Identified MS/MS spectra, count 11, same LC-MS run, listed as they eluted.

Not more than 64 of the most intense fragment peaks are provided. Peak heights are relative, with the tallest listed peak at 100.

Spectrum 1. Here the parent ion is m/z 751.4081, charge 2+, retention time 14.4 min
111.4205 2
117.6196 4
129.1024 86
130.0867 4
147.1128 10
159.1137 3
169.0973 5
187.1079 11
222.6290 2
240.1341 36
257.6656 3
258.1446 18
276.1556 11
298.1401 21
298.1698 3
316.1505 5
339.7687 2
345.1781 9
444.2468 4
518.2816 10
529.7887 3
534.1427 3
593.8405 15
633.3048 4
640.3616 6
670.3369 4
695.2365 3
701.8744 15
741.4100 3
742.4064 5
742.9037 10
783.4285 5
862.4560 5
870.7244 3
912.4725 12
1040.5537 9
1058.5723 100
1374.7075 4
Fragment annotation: y1 +K = 147.11 | y2 +E = 276.16 | y4 +EL = 518.28 | y5 +D = 633.30 | y7 +TK = 862.46 | y9 +PV = 1058.57 | y9++ = 529.79 | y10++ +K = 593.84 | y12++ +SE = 701.87 | b2 +VS = 187.11 | b3 +E = 316.15 | b4 +K = 444.25 | b6 +PV = 640.36 | b7 +T = 741.41 | y1-H2O = 129.10 | y1-NH3 = 130.09 | y2-H2O = 258.14 | y9-H2O = 1040.55 | b2-H2O = 169.10 | b3-H2O = 298.14 | a2 = 159.11 | prec-H2O++ = 742.41 | prec-NH3++ = 742.90 | internal-SEK = 345.18 | internal-PVTKDE = 670.34
Sequences that fit:
1) VSEKPVTKDELEK - near certain
Calculated mass: 1500.8035 Da; Error: -1.3 ppm; Explained intensity: 82%

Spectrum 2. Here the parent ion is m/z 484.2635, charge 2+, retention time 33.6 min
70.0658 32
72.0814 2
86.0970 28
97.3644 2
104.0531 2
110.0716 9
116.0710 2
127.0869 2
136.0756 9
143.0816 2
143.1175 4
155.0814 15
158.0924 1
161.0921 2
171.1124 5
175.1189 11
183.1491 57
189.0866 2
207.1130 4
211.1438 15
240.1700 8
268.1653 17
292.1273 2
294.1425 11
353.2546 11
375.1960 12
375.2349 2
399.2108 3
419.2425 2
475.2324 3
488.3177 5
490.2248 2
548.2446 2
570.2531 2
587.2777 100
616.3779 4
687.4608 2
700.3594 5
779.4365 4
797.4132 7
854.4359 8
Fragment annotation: y1 +R = 175.12 | y3 +AE = 375.20 | y4 +D = 490.22 | y5 +P = 587.28 | y5++ = 294.14 | y6 +I = 700.36 | y7 +P = 797.41 | y7++ = 399.21 | y8 +G = 854.44 | b2 +LG = 171.11 | b3 +P = 268.17 | y1-NH3 = 158.09 | y5-NH3 = 570.25 | a2 = 143.12 | a3 = 240.17 | internal-GP-CO = 127.09 | internal-GP = 155.08 | internal-PI-CO = 183.15 | internal-PI = 211.14 | imm P = 70.07 | imm L/I = 86.10
Sequences that fit:
1) LGPIPDAER - near certain
Calculated mass: 966.5134 Da; Error: -1.0 ppm; Explained intensity: 82%
Probably mixed in: STYQILSR [z=2] - b2 = 189.09 | y3 = 375.23 | y4 = 488.32 | y5 = 616.38 | y6 = 779.44

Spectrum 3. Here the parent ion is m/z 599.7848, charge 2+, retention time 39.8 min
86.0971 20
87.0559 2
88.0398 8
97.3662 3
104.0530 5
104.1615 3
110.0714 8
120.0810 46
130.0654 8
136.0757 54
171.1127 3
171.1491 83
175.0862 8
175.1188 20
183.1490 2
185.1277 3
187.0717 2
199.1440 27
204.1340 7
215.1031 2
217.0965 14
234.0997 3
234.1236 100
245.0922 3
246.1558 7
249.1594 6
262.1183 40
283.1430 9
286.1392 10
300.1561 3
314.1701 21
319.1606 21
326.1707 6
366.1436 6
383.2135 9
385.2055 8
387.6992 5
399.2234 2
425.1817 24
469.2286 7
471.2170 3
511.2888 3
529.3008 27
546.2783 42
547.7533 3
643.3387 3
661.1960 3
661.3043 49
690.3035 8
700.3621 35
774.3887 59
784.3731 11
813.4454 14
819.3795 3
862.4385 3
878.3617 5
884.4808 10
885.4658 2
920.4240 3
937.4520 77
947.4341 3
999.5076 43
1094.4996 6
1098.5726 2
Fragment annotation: y1 +R = 175.12 | y2 +A = 246.16 | y3 +H = 383.21 | y4 +Y = 546.28 | y5 +D = 661.30 | y6 +I = 774.39 | y6++ = 387.70 | y7 +Y = 937.45 | y7++ = 469.23 | b2 +NF = 262.12 | b3 +Y = 425.18 | y7-NH3 = 920.42 | b2-NH3 = 245.09 | a1 = 87.06 | a2 = 234.12 | imm L/I = 86.10 | imm D = 88.04 | imm H = 110.07 | imm F = 120.08 | imm Y = 136.08
Sequences that fit:
1) NFYIDYHAR - near certain
Calculated mass: 1197.5567 Da; Error: -1.4 ppm; Explained intensity: 56%

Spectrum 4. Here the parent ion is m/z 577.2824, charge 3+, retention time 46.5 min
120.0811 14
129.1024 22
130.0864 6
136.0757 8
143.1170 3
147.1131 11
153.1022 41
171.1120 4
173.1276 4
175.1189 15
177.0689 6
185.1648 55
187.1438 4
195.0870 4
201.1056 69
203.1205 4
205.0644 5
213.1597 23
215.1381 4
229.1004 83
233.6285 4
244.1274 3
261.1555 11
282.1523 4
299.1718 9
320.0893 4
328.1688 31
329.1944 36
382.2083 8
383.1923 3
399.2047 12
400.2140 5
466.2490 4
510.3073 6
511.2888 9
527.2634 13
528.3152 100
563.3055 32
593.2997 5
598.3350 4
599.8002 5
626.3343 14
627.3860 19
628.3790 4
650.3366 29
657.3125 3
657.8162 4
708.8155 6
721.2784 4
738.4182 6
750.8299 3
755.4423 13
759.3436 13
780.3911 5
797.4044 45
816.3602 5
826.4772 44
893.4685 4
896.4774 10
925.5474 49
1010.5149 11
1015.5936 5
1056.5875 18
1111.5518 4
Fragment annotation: y1 +R = 175.12 | y3 +PG = 329.19 | y4 +H = 466.25 | y4++ = 233.63 | y5 +P = 563.31 | y5++ = 282.15 | y6 +S = 650.34 | y7 +F = 797.40 | y7++ = 399.20 | y8 +V = 896.48 | y9 +N = 1010.51 | y10 +T = 1111.55 | y11++ +S = 599.80 | y12++ +D = 657.31 | y13++ +C = 708.82 | y14++ +T = 759.34 | b2 +VL = 213.16 | y14-NH3++ = 750.83 | b8-H2O = 816.36 | a2 = 185.16 | internal-TCD = 320.09 | imm F = 120.08 | y12++ isotope = 657.82
Sequences that fit:
1) VLTCDSTNVFSPHPGR - very likely

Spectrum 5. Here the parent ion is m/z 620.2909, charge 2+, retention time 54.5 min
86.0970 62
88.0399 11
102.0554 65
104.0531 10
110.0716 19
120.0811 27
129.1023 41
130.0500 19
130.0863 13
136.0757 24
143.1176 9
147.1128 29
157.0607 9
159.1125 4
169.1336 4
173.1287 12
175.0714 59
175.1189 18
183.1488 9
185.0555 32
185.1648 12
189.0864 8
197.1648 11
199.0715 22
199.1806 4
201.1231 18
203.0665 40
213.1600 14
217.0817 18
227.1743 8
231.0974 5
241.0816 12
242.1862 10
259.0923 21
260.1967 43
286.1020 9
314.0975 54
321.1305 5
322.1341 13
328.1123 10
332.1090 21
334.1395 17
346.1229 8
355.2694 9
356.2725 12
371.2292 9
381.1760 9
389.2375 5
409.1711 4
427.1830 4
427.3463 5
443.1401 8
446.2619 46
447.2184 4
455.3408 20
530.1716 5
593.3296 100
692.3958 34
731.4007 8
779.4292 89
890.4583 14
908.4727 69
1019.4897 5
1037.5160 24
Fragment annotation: y1 +K = 147.11 | y2 +L = 260.20 | y3 +E = 389.24 | y4 +G = 446.26 | y5 +F = 593.33 | y6 +V = 692.40 | y7 +S = 779.43 | y8 +E = 908.47 | y9 +E = 1037.52 | b2 +DS = 203.07 | b3 +E = 332.11 | y1-H2O = 129.10 | y1-NH3 = 130.09 | y2-H2O = 242.19 | y3-H2O = 371.23 | y8-H2O = 890.46 | b2-H2O = 185.06 | b3-H2O = 314.10 | b4-H2O = 443.14 | b5-H2O = 530.17 | a1 = 88.04 | a2 = 175.07 | internal-SE-CO = 189.09 | internal-SE-H2O = 199.07 | internal-SE = 217.08 | internal-EE-CO = 231.10 | internal-EE-H2O = 241.08 | internal-EE = 259.09 | internal-SEE-H2O = 328.11 | internal-FGE = 334.14 | internal-SEE = 346.12 | imm L/I = 86.10 | imm E = 102.06 | imm F = 120.08
Sequences that fit:
1) DSEESVFGELK - near certain
Calculated mass: 1238.5667 Da; Error: +0.5 ppm; Explained intensity: 77%

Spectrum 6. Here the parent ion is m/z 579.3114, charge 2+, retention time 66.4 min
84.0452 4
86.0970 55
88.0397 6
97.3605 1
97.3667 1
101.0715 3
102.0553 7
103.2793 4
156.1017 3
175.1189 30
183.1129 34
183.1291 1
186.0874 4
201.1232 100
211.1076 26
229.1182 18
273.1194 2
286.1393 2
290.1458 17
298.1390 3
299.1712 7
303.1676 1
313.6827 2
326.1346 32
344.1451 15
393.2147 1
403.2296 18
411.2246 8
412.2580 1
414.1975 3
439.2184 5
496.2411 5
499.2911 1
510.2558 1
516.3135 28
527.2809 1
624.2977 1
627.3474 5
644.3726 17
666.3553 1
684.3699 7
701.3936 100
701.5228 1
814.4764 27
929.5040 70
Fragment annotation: y1 +R = 175.12 | y2 +D = 290.15 | y3 +I = 403.23 | y4 +L = 516.31 | y5 +Q = 644.37 | y6 +G = 701.39 | y7 +L = 814.48 | y8 +D = 929.50 | b2 +EV = 229.12 | b3 +D = 344.15 | y2-NH3 = 273.12 | y4-NH3 = 499.29 | y5-NH3 = 627.35 | y5-H2O++ = 313.68 | y6-NH3 = 684.37 | b2-H2O = 211.11 | b3-H2O = 326.13 | b4-H2O = 439.22 | b5-H2O = 496.24 | b6-H2O = 624.30 | a1 = 102.06 | a2 = 201.12 | internal-GQ = 186.09 | internal-DLG = 286.14 | internal-LGQ = 299.17 | internal-LGQL = 412.26 | internal-DLGQ = 414.20 | imm E-H2O = 84.05 | imm L/I = 86.10 | imm D = 88.04 | imm Q = 101.07
Sequences that fit:
1) EVDLGQLIDR - near certain
Calculated mass: 1156.6088 Da; Error: -0.5 ppm; Explained intensity: 91%

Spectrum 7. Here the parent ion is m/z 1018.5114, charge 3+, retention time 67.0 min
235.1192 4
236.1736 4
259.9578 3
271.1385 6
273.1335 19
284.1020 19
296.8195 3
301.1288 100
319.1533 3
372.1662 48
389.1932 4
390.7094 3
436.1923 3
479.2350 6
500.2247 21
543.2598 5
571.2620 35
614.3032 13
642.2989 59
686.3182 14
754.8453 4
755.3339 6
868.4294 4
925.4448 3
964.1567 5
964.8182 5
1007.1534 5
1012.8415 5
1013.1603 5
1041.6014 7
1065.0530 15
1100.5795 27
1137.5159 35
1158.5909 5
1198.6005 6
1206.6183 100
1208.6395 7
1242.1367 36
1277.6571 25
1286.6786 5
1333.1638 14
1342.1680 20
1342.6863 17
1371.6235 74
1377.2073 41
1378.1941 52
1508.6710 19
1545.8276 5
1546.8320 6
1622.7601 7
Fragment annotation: y10 = 1137.52 | y12 +PH = 1371.62 | y12++ = 686.32 | y13 +H = 1508.67 | y13++ = 754.85 | y19++ = 1065.05 | y20++ +A = 1100.58 | y22++ +PD = 1206.62 | y23++ +A = 1242.14 | y24++ +A = 1277.66 | y26++ +AQ = 1377.21 | y27+++ +H = 964.16 | b2 +YH = 301.13 | b3 +A = 372.17 | b4 +Q = 500.22 | b5 +A = 571.26 | b6 +A = 642.30 | b15 = 1545.83 | y25-NH3++ = 1333.16 | a2 = 273.13 | a6 = 614.30 | prec-NH3+++ = 1012.84 | internal-HP = 235.12 | internal-AQA = 271.14 | b15 isotope = 1546.83
Sequences that fit:
1) YHAQAAPDAPIAIILHPHPQYGGTMNNR - very likely
Calculated mass: 3052.5090 Da; Error: +1.1 ppm; Explained intensity: 78%

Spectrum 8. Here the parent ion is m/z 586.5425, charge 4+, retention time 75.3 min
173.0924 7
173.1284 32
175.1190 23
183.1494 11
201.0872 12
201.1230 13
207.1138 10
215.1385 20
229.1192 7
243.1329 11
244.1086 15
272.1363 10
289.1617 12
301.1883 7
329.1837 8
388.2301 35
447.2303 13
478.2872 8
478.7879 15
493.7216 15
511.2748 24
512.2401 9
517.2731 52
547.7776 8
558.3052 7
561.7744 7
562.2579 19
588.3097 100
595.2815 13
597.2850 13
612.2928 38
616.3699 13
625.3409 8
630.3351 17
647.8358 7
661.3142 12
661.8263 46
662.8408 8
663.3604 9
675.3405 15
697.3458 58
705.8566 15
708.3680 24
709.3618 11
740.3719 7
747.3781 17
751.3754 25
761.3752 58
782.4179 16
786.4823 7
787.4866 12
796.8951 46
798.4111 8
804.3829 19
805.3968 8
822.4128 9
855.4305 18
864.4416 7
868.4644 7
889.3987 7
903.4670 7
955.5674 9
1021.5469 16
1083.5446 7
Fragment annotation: y1 +R = 175.12 | y2 +N = 289.16 | y3 +V = 388.23 | y4 +E = 517.27 | y5 +A = 588.31 | y6 +Y = 751.38 | y7 +A = 822.41 | b2 +SL = 201.12 | b9++ = 547.78 | b10++ +E = 612.29 | b11++ +V = 661.83 | b12++ +A = 697.35 | b13++ +Q = 761.38 | b14++ +A = 796.90 | y2-NH3 = 272.14 | b6-H2O = 597.29 | a2 = 173.13 | internal-AE-CO = 173.09 | internal-AE = 201.09 | internal-LE-CO = 215.14 | internal-EV = 229.12 | internal-LE = 243.13
Sequences that fit:
1) SLGLEDRWHEVAQAYAEVNR - near certain
Calculated mass: 2342.1404 Da; Error: +0.2 ppm; Explained intensity: 56%

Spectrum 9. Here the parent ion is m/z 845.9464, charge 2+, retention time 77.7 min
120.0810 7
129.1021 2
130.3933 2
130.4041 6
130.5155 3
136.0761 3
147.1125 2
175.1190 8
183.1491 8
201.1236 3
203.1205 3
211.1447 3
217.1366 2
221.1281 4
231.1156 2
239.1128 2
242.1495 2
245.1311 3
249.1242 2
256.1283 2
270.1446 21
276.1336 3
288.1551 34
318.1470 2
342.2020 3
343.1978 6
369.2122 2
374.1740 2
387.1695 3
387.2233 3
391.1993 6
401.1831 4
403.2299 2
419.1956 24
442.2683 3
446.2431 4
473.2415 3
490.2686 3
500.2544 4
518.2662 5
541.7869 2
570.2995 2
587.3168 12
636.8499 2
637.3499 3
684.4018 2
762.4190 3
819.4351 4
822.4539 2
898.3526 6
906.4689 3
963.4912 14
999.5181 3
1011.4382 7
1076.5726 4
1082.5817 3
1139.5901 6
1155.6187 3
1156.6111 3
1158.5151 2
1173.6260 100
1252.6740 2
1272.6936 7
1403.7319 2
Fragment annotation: y1 +R = 175.12 | y3 +ID = 403.23 | y6 +PYV = 762.42 | y7 +G = 819.44 | y8 +S = 906.47 | y9 +G = 963.49 | y10 +I = 1076.57 | y11 +P = 1173.63 | y11++ = 587.32 | y12 +V = 1272.69 | y12++ = 636.85 | y13 +M = 1403.73 | b3 +SSL = 288.16 | b4 +M = 419.20 | b5 +V = 518.27 | y9-H2O++ = 473.24 | y11-H2O = 1155.62 | b3-H2O = 270.14 | b4-H2O = 401.18 | b5-H2O = 500.25 | a4 = 391.20 | a5 = 490.27 | internal-PI-CO = 183.15 | internal-SL = 201.12 | internal-MV-CO = 203.12 | internal-PI = 211.14 | internal-LM-CO = 217.14 | internal-MV = 231.12 | internal-LM = 245.13 | internal-GPY = 318.15 | imm Y = 136.08 | y12++ isotope = 637.35
Sequences that fit:
1) SSLMVPIGSGPYVIDR - near certain
Calculated mass: 1689.8760 Da; Error: +1.3 ppm; Explained intensity: 75%
Probably mixed in: THEQSEDAIFQLGPYTFKPAMK [z=3] - y1 = 147.11 | b2 = 239.11 | y4 = 446.24 | y7 = 822.45 | b8 = 898.35 | b9 = 1011.44 | y10 = 1139.59 | y11 = 1252.67

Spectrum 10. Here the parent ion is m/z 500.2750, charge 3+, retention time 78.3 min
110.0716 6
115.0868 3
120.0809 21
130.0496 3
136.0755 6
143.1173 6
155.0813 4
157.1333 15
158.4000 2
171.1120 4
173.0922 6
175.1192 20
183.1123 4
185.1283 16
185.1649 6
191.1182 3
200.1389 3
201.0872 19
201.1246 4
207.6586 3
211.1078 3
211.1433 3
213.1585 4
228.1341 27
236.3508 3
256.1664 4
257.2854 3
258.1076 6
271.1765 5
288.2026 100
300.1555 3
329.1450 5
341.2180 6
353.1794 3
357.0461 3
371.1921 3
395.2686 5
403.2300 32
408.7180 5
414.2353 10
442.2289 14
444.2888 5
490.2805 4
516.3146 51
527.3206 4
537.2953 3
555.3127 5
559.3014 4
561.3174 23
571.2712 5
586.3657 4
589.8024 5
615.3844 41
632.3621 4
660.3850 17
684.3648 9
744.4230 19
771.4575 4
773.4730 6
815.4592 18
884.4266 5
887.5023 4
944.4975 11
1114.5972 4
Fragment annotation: y1 +R = 175.12 | y2 +L = 288.20 | y3 +D = 403.23 | y4 +I = 516.31 | y5 +V = 615.38 | y6 +E = 744.42 | y7 +A = 815.46 | y8 +E = 944.50 | y10 +GI = 1114.60 | b2 +LA = 185.13 | b3 +A = 256.17 | b5 +EG = 442.23 | b6 +I = 555.31 | b7 +E = 684.36 | b9 +AE = 884.43 | y2-NH3 = 271.18 | b6-H2O = 537.30 | a2 = 157.13 | a5 = 414.24 | a6 = 527.32 | internal-GI-CO = 143.12 | internal-GI = 171.11 | internal-AE-CO = 173.09 | internal-VI-CO = 185.16 | internal-AE = 201.09 | internal-VI = 213.16 | internal-AEG = 258.11 | internal-EGI = 300.16 | internal-AAEG = 329.15 | internal-AEGI = 371.19
Sequences that fit:
1) LAAEGIEAEVIDLR - near certain
Calculated mass: 1497.8039 Da; Error: -0.5 ppm; Explained intensity: 69%

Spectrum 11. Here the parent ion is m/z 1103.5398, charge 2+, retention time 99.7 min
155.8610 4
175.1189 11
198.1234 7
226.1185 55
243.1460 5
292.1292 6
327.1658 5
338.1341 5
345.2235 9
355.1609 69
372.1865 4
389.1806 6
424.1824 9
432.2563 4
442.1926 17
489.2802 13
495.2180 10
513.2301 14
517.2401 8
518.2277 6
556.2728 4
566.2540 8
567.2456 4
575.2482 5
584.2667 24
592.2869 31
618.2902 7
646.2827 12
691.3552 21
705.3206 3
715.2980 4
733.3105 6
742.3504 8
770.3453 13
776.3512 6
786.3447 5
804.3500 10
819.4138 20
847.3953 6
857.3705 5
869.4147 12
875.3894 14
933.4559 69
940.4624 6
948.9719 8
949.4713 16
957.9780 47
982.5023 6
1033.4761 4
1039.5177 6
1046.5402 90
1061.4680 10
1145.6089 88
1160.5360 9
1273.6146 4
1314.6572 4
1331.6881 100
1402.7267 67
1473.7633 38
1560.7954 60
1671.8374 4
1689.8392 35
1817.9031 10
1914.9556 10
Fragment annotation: y1 +R = 175.12 | y3 +GL = 345.22 | y4 +S = 432.26 | y5 +G = 489.28 | y6 +C = 592.29 | y7 +V = 691.36 | y8 +Q = 819.41 | y9 +N = 933.46 | y10 +I = 1046.54 | y11 +V = 1145.61 | y12 +W = 1331.69 | y13 +A = 1402.73 | y14 +A = 1473.76 | y15 +S = 1560.80 | y16 +E = 1689.84 | y17 +Q = 1817.90 | y18 +P = 1914.96 | y18++ = 957.98 | y19++ +Y = 1039.52 | b3 +AGY = 292.13 | b4 +P = 389.18 | b5 +Q = 517.24 | b6 +E = 646.28 | b7 +S = 733.31 | b8 +A = 804.35 | b9 +A = 875.39 | b10 +W = 1061.47 | b11 +V = 1160.54 | b12 +I = 1273.61 | y12-NH3 = 1314.66 | y16-H2O = 1671.84 | y18-H2O++ = 948.97 | y18-NH3++ = 949.47 | b7-H2O = 715.30 | b8-H2O = 786.34 | b9-H2O = 857.37 | a6 = 618.29 | a7 = 705.32 | a9 = 847.40 | a10 = 1033.48 | internal-PQ-CO = 198.12 | internal-PQ = 226.12 | internal-PQE = 355.16 | internal-PQES = 442.19 | internal-PQESA = 513.23 | internal-YPQE = 518.23 | internal-PQESAA = 584.27
Sequences that fit:
1) AGYPQESAAWVINQVCGSGLR - very likely

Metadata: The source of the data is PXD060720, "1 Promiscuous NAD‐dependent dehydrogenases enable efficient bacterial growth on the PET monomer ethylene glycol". The sample was obtained from Paracoccus denitrificans SD1. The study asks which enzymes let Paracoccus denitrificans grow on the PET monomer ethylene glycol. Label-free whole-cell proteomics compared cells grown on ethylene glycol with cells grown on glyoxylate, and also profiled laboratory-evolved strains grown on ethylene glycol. Sample conditions: material: cells. Cleaved with trypsin. Note that the data were acquired on Orbitrap Exploris 480 with HCD fragmentation.